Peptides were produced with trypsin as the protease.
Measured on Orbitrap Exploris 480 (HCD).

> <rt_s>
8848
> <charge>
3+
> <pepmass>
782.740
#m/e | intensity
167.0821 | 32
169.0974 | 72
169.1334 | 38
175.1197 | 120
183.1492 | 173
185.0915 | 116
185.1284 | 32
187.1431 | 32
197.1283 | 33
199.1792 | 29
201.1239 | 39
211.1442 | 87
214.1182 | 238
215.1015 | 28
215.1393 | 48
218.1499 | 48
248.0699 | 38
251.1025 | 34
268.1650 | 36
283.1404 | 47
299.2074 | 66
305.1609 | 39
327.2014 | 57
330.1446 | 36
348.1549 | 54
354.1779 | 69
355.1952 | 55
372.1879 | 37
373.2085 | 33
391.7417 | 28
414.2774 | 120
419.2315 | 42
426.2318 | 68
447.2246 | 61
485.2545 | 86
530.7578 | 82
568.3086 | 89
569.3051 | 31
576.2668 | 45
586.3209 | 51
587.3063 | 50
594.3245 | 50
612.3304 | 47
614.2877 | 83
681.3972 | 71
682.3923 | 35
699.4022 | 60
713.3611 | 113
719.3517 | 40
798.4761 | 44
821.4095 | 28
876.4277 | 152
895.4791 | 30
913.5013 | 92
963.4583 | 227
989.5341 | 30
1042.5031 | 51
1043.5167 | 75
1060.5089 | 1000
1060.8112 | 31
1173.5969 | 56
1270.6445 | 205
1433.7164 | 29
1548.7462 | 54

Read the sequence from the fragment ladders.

The precursor's neutral mass is 2345.198 Da, given m/z 782.740 and charge 3+.

y series, reading in from the C-terminus, initial value water plus a proton (19.018):
y1 175.1197: +156.1019 = R
y3 485.2545: +310.1348 = a gap, perhaps F + Y
y4 614.2877: +129.0332 = E
y5 713.3611: +99.0734 = V
y6 876.4277: +163.0666 = Y
y7 963.4583: +87.0306 = S
y8 1060.5089: +97.0506 = P
y10 1270.6445: +210.1356 = a gap, perhaps L/I + P
y11 1433.7164: +163.0719 = Y
y12 1548.7462: +115.0298 = D
The gap from the last y ion to the whole peptide (MH+) is 797.46, which corresponds to a gap that this step does not resolve

b ladder as read from the N-terminus, with a proton (1.007) as the base:
b? 214.1182: +213.1109 = a gap, perhaps G + R, or N + V
b? 327.2014: +113.0832 = L/I
b? 586.3209: +259.1195 = a gap, perhaps K + M
b? 699.4022: +113.0813 = L/I
b? 798.4761: +99.0739 = V
b? 913.5013: +115.0252 = D

Result: [213.1109 Da]L[259.1195 Da]LVDY[210.1356 Da]PSYVE[310.1348 Da]R, incomplete where a mass is shown. Read L as L or I.

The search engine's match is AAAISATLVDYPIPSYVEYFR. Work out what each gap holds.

213.1109: AAA, 213.111 by calculation
259.1195: SAT, 259.117 by calculation
210.1356: PI, 210.137 by calculation
310.1348: YF, 310.132 by calculation
Its calculated mass is 2345.194 Da, and the precursor gives 2345.198.

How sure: 0.99
Explained peaks: 167.0821 (internal PS-H2O), 175.1197 (y1), 183.1492 (internal PI-CO), 185.0915 (internal PS), 185.1284 (internal AI), 187.1431 (internal TL-CO), 197.1283 (internal TL-H2O), 201.1239 (internal IS), 211.1442 (internal PI), 214.1182 (b3), 215.1015 (internal VD), 215.1393 (internal TL), 251.1025 (internal SY), 299.2074 (a4), 305.1609 (y2-NH3), 327.2014 (b4), 330.1446 (internal PSY-H2O), 348.1549 (internal PSY), 373.2085 (internal ISAT), 447.2246 (internal PSYV), 485.2545 (y3), 530.7578 (y8++), 568.3086 (b7-H2O), 576.2668 (internal PSYVE), 586.3209 (b7), 587.3063 (y9++), 614.2877 (y4), 681.3972 (b8-H2O), 699.4022 (b8), 713.3611 (y5), 798.4761 (b9), 876.4277 (y6), 895.4791 (b10-H2O), 913.5013 (b10), 963.4583 (y7), 1042.5031 (y8-H2O), 1060.5089 (y8), 1173.5969 (b12), 1270.6445 (y10), 1433.7164 (y11), 1548.7462 (y12)